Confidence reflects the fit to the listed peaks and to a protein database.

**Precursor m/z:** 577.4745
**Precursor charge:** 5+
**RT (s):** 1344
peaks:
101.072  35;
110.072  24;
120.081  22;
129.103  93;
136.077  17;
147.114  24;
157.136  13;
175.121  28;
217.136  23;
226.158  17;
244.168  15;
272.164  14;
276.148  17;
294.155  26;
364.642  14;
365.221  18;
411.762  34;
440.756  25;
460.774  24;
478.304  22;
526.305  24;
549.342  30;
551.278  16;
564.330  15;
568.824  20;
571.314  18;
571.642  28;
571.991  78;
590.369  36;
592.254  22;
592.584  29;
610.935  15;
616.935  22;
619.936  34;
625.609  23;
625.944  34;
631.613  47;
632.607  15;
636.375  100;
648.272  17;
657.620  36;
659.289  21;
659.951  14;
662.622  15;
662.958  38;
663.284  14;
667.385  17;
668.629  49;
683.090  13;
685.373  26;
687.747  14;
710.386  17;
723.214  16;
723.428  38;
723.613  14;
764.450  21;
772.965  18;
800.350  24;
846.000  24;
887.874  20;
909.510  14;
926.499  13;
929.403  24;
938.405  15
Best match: GVHPETGENDQRHSDDTQPFSALAFK (confidence 90%)
Formula: C123H183N37O44
Calculated mass: 2882.3220 Da
Error: +4.9 ppm
Intensity explained: 39%
Backbone bonds with an ion: 9 of 25
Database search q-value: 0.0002
Organism: Acididesulfobacillus acetoxydans
Precursor neutral mass: 2882.336 Da
Peak assignments: 147.114 is y1+; 365.221 is y3+; 478.304 is y4+; 549.342 is y5+; 636.375 is y6+; 440.756 is y8++; 294.155 is b3+; 887.874 is b16++; 592.254 is b16+++; 938.405 is b17++; 625.944 is b17+++; 668.629 is b18+++; 276.148 is b3-H2O+; 929.403 is b17-H2O++; 129.103 is a2+; 272.164 is internal-SAL; 101.072 is immonium Q; 110.072 is immonium H; 120.081 is immonium F; 592.584 is b16+++ isotope

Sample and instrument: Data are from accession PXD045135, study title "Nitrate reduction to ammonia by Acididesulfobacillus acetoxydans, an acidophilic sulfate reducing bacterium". Sample from Acididesulfobacillus acetoxydans. Conditions of this sample: strain: DSM 29876; material: cells; medium: anoxic basal medium with glycerol and yeast extract; time: mid-exponential phase; treatment: sulfate as electron acceptor (20 mM sulfate). The enzyme used for digestion was trypsin. Recorded with HCD fragmentation (instrument: Orbitrap Exploris 480).